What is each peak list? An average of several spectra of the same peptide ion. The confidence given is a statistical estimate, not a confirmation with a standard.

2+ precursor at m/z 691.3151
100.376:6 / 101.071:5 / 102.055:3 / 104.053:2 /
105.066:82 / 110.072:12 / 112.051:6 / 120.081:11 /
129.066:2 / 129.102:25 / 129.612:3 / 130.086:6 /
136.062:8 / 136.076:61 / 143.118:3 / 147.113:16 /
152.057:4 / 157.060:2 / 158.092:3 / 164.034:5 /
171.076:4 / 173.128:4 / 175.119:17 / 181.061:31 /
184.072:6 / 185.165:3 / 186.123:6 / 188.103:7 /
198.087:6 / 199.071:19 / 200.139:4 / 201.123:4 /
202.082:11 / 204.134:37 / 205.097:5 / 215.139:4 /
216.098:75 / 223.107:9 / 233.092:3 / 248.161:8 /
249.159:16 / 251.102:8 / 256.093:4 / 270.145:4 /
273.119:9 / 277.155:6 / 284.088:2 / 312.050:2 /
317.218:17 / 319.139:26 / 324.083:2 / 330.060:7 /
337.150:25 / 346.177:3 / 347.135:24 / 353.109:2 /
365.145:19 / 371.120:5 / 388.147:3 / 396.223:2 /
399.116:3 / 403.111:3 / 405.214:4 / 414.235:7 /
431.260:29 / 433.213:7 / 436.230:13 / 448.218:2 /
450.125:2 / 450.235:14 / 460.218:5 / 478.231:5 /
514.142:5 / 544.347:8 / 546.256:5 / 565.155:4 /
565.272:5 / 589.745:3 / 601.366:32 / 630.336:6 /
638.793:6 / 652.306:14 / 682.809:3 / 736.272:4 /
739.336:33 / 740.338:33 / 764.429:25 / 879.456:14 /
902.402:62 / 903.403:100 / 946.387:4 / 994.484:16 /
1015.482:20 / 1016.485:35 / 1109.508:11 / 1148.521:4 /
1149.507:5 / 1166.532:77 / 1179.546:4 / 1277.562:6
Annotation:
147.113: y1
204.134: y2
317.218: y3
431.260: y4
544.347: y5
601.366: y6
764.429: y7
879.456: y8
994.484: y9
1109.508: y10
1166.532: y11
216.098: b2
273.119: b3
388.147: b4
129.102: y1-H2O
130.086: y1-NH3
186.123: y2-H2O
414.235: y4-NH3
546.256: y10-H2O++
1148.521: y11-H2O
1149.507: y11-NH3
1277.562: y12-NH3
638.793: y12-H2O++
198.087: b2-H2O
199.071: b2-NH3
256.093: b3-NH3
371.120: b4-NH3
188.103: a2
403.111: internal GDDN[Deamidated]
448.218: internal YGLN
101.071: imm(Q)
136.076: imm(Y)
Peptide candidates:
#1 SQGDDN[Deamidated]YGLNLGK	confident, 99%
PTMs: deamidation on N6; Molecular formula: C57H88N16O24; Explained intensity: 41%

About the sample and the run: Material from Escherichia coli was analysed. The technique used to fragment the peptides was HCD.